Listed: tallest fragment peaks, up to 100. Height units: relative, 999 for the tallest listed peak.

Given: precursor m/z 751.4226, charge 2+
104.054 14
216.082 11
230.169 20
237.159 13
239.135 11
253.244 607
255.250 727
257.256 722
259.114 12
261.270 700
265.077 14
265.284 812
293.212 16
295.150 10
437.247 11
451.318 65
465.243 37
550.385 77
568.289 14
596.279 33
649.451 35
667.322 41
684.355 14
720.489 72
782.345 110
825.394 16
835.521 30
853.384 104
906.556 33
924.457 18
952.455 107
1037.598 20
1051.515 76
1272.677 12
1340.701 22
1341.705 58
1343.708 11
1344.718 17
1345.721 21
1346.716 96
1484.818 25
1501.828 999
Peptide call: [TMTpro]-C[Carbamidomethyl]MADAVVK[TMTpro] (confidence 0.90)
Modifications: a TMTpro tag on the N-terminus, carbamidomethylation on C1 and a TMTpro tag on K8; Theoretical neutral mass: 1500.8290 Da; Precursor mass error: +1.1 ppm; Explained intensity: 33%; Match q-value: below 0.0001; Residues the ladder does not order: none
Matched peaks: 451.32 [y1] | 550.39 [y2] | 649.45 [y3] | 720.49 [y4] | 835.52 [y5] | 906.56 [y6] | 1037.60 [y7] | 465.24 [b1] | 596.28 [b2] | 667.32 [b3] | 782.35 [b4] | 853.38 [b5] | 952.46 [b6] | 1051.52 [b7] | 437.25 [a1] | 568.29 [a2] | 825.39 [a5] | 924.46 [a6] | 1501.83 [prec] | 104.05 [M immonium]

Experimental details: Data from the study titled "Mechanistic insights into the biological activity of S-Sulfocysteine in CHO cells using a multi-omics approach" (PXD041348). Organism: Cricetulus griseus. The study examines how S-sulfocysteine, a cysteine derivative used in feeds, is taken up and metabolized by antibody-producing CHO-K1 GS cells during a fed-batch process. Cells fed cysteine or S-sulfocysteine were sampled over culture days for metabolomics and TMT-based proteomics. These runs are high-pH fractions of one TMT-multiplexed day-10 proteome sample. Sample conditions: run type: fraction series; strain: CHO-K1 GS; material: cells; extract: tryptic peptides, high pH reversed-phase fraction; fraction: fraction 3. The digestion used trypsin. Instrument | timsTOF Pro.